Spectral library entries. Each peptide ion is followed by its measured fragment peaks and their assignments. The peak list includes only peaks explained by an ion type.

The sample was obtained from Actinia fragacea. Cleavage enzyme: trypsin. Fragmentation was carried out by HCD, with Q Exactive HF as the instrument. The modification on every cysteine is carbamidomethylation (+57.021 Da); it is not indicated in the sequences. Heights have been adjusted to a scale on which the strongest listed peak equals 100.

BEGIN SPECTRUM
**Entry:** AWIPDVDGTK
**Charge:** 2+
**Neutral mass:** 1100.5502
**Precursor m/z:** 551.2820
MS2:
    mz:129.102, int:12, ion:y1-H2O
    mz:130.086, int:4, ion:y1-NH3
    mz:131.081, int:5, ion:int GT-CO
    mz:147.112, int:10, ion:y1
    mz:159.076, int:2, ion:int GT
    mz:159.091, int:9, ion:Imm-W
    mz:183.148, int:2, ion:int IP-CO
    mz:211.143, int:2, ion:int IP
    mz:213.086, int:8, ion:int PD
    mz:230.128, int:31, ion:a2
    mz:230.148, int:15, ion:y2-H2O
    mz:248.160, int:4, ion:y2
    mz:258.123, int:100, ion:b2
    mz:305.180, int:13, ion:y3
    mz:312.155, int:5, ion:int PDV
    mz:366.181, int:10, ion:y7^2
    mz:420.206, int:8, ion:y4
    mz:427.180, int:8, ion:int PDVD
    mz:484.201, int:2, ion:int PDVDG
    mz:501.264, int:2, ion:y5-H2O
    mz:519.275, int:14, ion:y5
    mz:585.247, int:3, ion:int PDVDGT
    mz:634.300, int:6, ion:y6
    mz:713.342, int:7, ion:y7-H2O
    mz:731.353, int:90, ion:y7
    mz:844.429, int:16, ion:y8
END SPECTRUM
Match confidence: very high

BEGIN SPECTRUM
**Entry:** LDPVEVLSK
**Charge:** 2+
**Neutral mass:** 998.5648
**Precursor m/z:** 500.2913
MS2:
    mz:102.055, int:26, ion:Imm-E
    mz:129.103, int:74, ion:y1-H2O
    mz:130.087, int:25, ion:y1-NH3
    mz:147.113, int:51, ion:y1
    mz:201.124, int:50, ion:a2
    mz:215.139, int:20, ion:y4-NH3^2
    mz:229.119, int:42, ion:b2
    mz:234.145, int:12, ion:y2
    mz:326.171, int:23, ion:b3
    mz:347.229, int:10, ion:y3
    mz:386.234, int:100, ion:y7^2
    mz:425.240, int:20, ion:b4
    mz:446.297, int:12, ion:y4
    mz:575.340, int:48, ion:y5
    mz:674.408, int:32, ion:y6
    mz:771.460, int:43, ion:y7
    mz:886.490, int:9, ion:y8
END SPECTRUM
Match confidence: very high

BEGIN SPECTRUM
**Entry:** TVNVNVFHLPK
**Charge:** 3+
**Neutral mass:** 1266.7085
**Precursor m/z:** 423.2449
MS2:
    mz:110.072, int:22, ion:Imm-H
    mz:120.081, int:32, ion:Imm-F
    mz:129.103, int:57, ion:y1-H2O
    mz:130.087, int:6, ion:y1-NH3
    mz:147.113, int:18, ion:y1
    mz:173.129, int:100, ion:a2
    mz:183.113, int:8, ion:b2-H2O
    mz:201.124, int:34, ion:b2
    mz:226.155, int:4, ion:y2-H2O
    mz:244.166, int:22, ion:y2
    mz:328.162, int:5, ion:int NVN
    mz:357.249, int:4, ion:y3
    mz:384.203, int:13, ion:int VFH
    mz:398.219, int:16, ion:int FHL
    mz:494.308, int:5, ion:y4
    mz:495.271, int:5, ion:int FHLP
    mz:498.245, int:12, ion:int NVFH
    mz:641.374, int:9, ion:y5
    mz:854.485, int:14, ion:y7
END SPECTRUM
Match confidence: very high

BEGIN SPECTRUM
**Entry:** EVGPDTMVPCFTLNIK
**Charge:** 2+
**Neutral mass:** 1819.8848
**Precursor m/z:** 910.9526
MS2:
    mz:102.056, int:5, ion:a1
    mz:120.081, int:5, ion:Imm-F
    mz:129.103, int:3, ion:y1-H2O
    mz:130.086, int:3, ion:y1-NH3
    mz:147.113, int:7, ion:y1
    mz:201.124, int:14, ion:a2
    mz:211.108, int:6, ion:b2-H2O
    mz:270.109, int:20, ion:int GPD
    mz:296.124, int:6, ion:int PDT-H2O
    mz:314.134, int:9, ion:int PDT
    mz:369.178, int:5, ion:int VGPD
    mz:371.156, int:7, ion:int GPDT
    mz:374.239, int:9, ion:y3
    mz:405.159, int:5, ion:int PCF
    mz:445.174, int:5, ion:int PDTM
    mz:480.209, int:3, ion:b5-H2O
    mz:487.324, int:7, ion:y4
    mz:488.196, int:4, ion:int MVPC
    mz:506.206, int:5, ion:int PCFT
    mz:544.243, int:3, ion:int PDTMV
    mz:581.256, int:17, ion:b6-H2O
    mz:588.371, int:6, ion:y5
    mz:619.293, int:4, ion:int PCFTL
    mz:712.293, int:6, ion:b7-H2O
    mz:730.306, int:4, ion:b7
    mz:733.334, int:9, ion:int PCFTLN
    mz:735.440, int:4, ion:y6
    mz:829.381, int:4, ion:b8
    mz:975.500, int:5, ion:y8-NH3
    mz:992.522, int:100, ion:y8
    mz:1091.591, int:19, ion:y9
    mz:1222.632, int:9, ion:y10
END SPECTRUM
Match confidence: very high

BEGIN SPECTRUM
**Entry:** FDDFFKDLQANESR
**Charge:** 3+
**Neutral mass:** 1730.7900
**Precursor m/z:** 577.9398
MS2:
    mz:101.072, int:4, ion:Imm-Q
    mz:102.056, int:6, ion:Imm-E
    mz:120.081, int:100, ion:Imm-F
    mz:158.093, int:2, ion:y1-NH3
    mz:175.119, int:5, ion:y1
    mz:189.087, int:2, ion:int ES-CO
    mz:199.071, int:2, ion:int ES-H2O
    mz:201.124, int:7, ion:int DL-CO
    mz:217.082, int:4, ion:int ES
    mz:229.119, int:3, ion:int DL
    mz:231.061, int:2, ion:int DD
    mz:235.108, int:21, ion:a2
    mz:262.151, int:10, ion:y2
    mz:263.103, int:15, ion:b2
    mz:276.170, int:6, ion:int FK
    mz:357.175, int:1, ion:int DLQ
    mz:378.130, int:14, ion:b3
    mz:391.194, int:5, ion:y3
    mz:497.201, int:2, ion:a4
    mz:505.237, int:10, ion:y4
    mz:522.257, int:2, ion:y9-NH3^2
    mz:525.196, int:2, ion:b4
    mz:530.773, int:7, ion:y9^2
    mz:538.264, int:2, ion:int DFFK
    mz:576.274, int:21, ion:y5
    mz:604.307, int:6, ion:y10^2
    mz:677.839, int:3, ion:y11^2
    mz:687.303, int:4, ion:y6-NH3
    mz:704.332, int:9, ion:y6
    mz:735.352, int:5, ion:y12^2
    mz:784.350, int:2, ion:y13-NH3^2
    mz:792.867, int:5, ion:y13^2
    mz:817.415, int:11, ion:y7
    mz:932.442, int:22, ion:y8
    mz:1043.502, int:2, ion:y9-NH3
    mz:1060.538, int:9, ion:y9
END SPECTRUM
Match confidence: very high